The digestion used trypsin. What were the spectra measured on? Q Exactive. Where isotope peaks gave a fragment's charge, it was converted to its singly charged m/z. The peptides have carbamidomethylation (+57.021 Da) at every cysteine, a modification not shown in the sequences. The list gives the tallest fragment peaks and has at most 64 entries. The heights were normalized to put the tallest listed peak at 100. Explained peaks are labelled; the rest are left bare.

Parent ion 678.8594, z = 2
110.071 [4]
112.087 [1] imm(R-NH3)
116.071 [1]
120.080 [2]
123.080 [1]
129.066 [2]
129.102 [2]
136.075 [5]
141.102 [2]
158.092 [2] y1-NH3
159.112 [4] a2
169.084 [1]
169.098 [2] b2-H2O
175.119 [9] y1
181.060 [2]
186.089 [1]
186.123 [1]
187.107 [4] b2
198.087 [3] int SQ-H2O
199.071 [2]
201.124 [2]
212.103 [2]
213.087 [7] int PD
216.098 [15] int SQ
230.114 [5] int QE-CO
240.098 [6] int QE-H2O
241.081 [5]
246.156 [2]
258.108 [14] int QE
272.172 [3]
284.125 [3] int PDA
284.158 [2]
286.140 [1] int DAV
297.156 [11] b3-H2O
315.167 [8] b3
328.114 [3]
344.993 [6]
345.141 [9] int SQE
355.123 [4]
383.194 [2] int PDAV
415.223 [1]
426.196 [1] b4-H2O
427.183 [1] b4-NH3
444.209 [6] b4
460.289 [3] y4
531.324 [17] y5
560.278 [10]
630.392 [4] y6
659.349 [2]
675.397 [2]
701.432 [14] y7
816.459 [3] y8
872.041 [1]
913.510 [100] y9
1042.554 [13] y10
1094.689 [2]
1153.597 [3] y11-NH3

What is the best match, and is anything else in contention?
VSQEPDAVATAIR
Est. probability: 0.99
Alternative assignments: -

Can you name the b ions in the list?
b2, b3 and b4.

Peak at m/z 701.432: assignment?
What appears at m/z 701.432 is y7, namely the last 7 residues (AVATAIR), charge 1+.

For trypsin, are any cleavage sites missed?
The peptide contains none.